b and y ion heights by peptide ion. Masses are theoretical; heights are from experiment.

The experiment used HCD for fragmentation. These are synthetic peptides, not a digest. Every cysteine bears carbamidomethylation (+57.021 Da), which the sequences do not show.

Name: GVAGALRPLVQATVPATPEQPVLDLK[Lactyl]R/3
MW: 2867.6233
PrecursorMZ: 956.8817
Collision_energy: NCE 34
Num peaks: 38
157.097 11 b2
175.119 10 y1
228.134 10 b3
285.156 4 b4
313.193 1 b7(2+)
356.193 7 b5
375.235 3 y2
456.779 2 y7(2+)
467.795 3 b10(2+)
469.277 5 b6
488.319 22 y3
531.825 16 b11(2+)
567.343 9 b12(2+)
603.346 8 y4
617.867 4 b13(2+)
625.378 17 b7
633.856 10 y10(2+)
684.380 4 y11(2+)
716.430 8 y5
768.425 9 y13(2+)
815.499 4 y6
817.959 1 y14(2+)
835.515 11 b9
912.551 52 y7
934.583 27 b10
1017.565 2 y18(2+)
1040.610 12 y8
1062.642 11 b11
1133.679 6 b12
1169.652 5 y9
1234.727 10 b13
1266.705 70 y10
1333.795 42 b14
1367.753 10 y11
1438.790 6 y12
1535.843 100 y13
1602.933 5 b17
1634.911 2 y14

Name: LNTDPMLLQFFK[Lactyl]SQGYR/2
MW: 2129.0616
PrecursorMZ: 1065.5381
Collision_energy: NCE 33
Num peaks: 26
175.119 16 y1
228.134 41 b2
329.182 8 b3
338.182 5 y2
395.204 16 y3
444.209 14 b4
523.262 12 y4
541.262 5 b5
610.294 36 y5
672.302 10 b6
785.386 13 b7
810.410 31 y6
843.937 5 y13(2+)
898.470 4 b8
957.479 50 y7
1026.529 2 b9
1104.547 82 y8
1173.597 1 b10
1232.606 100 y9
1320.666 1 b11
1345.690 96 y10
1458.774 39 y11
1589.814 10 y12
1686.867 57 y13
1801.894 5 y14
1902.942 2 y15

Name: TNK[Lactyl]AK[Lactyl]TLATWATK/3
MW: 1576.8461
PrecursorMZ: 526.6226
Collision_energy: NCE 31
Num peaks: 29
147.113 24 y1
216.098 17 b2
244.129 6 b4(2+)
248.160 29 y2
253.142 1 y4(2+)
303.666 4 y5(2+)
319.198 28 y3
344.187 8 b5(2+)
394.711 17 b6(2+)
416.214 51 b3
451.253 3 b7(2+)
487.251 46 b4
505.277 34 y4
537.295 4 b9(2+)
546.308 2 y9(2+)
606.325 44 y5
630.335 1 b10(2+)
665.854 1 b11(2+)
677.362 100 y6
687.367 14 b5
716.378 2 b12(2+)
788.415 18 b6
790.446 38 y7
891.493 21 y8
901.499 2 b7
972.536 2 b8
1073.584 4 b9
1091.609 1 y9
1162.647 1 y10

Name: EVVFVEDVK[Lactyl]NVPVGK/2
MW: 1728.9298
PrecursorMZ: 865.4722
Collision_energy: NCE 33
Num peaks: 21
147.113 6 y1
204.134 29 y2
229.118 59 b2
303.203 6 y3
328.187 28 b3
400.255 100 y4
475.255 17 b4
499.324 11 y5
514.293 2 y9(2+)
574.324 2 b5
613.367 10 y6
813.483 12 y7
818.393 3 b7
912.551 6 y8
1027.578 10 y9
1117.578 36 b9
1156.621 21 y10
1231.620 11 b10
1255.689 12 y11
1402.758 10 y12
1501.826 1 y13

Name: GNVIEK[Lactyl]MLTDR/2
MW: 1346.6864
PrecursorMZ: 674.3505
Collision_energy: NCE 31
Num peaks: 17
172.072 38 b2
175.119 100 y1
271.140 26 b3
290.146 13 y2
384.224 14 b4
391.194 4 y3
418.221 3 y6(2+)
479.257 4 b8(2+)
504.278 17 y4
513.267 1 b5
635.318 18 y5
713.383 7 b6
835.434 13 y6
844.423 4 b7
964.477 15 y7
1077.561 17 y8
1176.629 9 y9

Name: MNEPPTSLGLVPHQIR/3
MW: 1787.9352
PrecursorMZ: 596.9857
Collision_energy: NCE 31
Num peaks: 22
175.119 31 y1
246.091 49 b2
277.164 3 y4(2+)
288.203 8 y2
325.690 36 y5(2+)
375.133 26 b3
416.262 11 y3
516.819 5 y9(2+)
553.320 27 y4
650.373 99 y5
659.385 23 y12(2+)
707.912 100 y13(2+)
749.442 20 y6
772.433 4 y14(2+)
829.455 1 y15(2+)
862.526 10 y7
919.547 32 y8
927.424 8 b9
1032.631 1 y9
1119.663 5 y10
1220.711 6 y11
1317.764 4 y12

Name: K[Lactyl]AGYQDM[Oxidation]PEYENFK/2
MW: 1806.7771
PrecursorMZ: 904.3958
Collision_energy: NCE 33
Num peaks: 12
147.113 45 y1
272.160 71 b2
294.181 56 y2
329.182 94 b3
408.224 51 y3
492.245 17 b4
537.267 16 y4
700.330 49 y5
735.331 13 b6
926.425 100 y7
1188.488 23 y9
1536.631 14 y12

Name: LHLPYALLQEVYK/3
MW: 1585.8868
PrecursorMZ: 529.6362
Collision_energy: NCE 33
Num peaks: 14
147.113 27 y1
251.150 54 b2
310.176 40 y2
348.197 8 b6(2+)
364.234 97 b3
409.245 19 y3
538.287 35 y4
624.350 22 b5
666.346 73 y5
695.388 100 b6
779.430 87 y6
808.472 46 b7
892.514 20 y7
963.551 7 y8

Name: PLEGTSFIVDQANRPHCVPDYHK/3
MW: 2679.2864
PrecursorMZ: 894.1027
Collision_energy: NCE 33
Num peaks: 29
147.113 17 y1
211.144 86 b2
284.172 42 y2
340.187 54 b3
397.208 12 b4
447.235 62 y3
498.256 8 b5
659.315 67 y5
747.357 9 y12(2+)
758.383 13 y6
811.386 46 y13(2+)
845.440 6 b8
868.900 18 y14(2+)
881.947 6 b16(2+)
918.434 34 y15(2+)
974.976 32 y16(2+)
1011.497 9 b18(2+)
1048.510 26 y17(2+)
1092.026 39 y18(2+)
1117.537 18 b20(2+)
1142.550 14 y19(2+)
1152.526 17 y9
1171.061 46 y20(2+)
1235.582 100 y21(2+)
1292.124 29 y22(2+)
1422.670 7 y11
1493.707 8 y12
1621.765 7 y13
1736.792 12 y14

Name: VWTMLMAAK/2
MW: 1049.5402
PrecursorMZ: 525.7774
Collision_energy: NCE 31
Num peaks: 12
147.113 68 y1
286.155 37 b2
289.187 15 y3
332.680 3 y6(2+)
383.204 14 y7(2+)
387.203 26 b3
420.228 18 y4
533.312 20 y5
631.327 5 b5
664.352 49 y6
765.400 100 y7
951.479 32 y8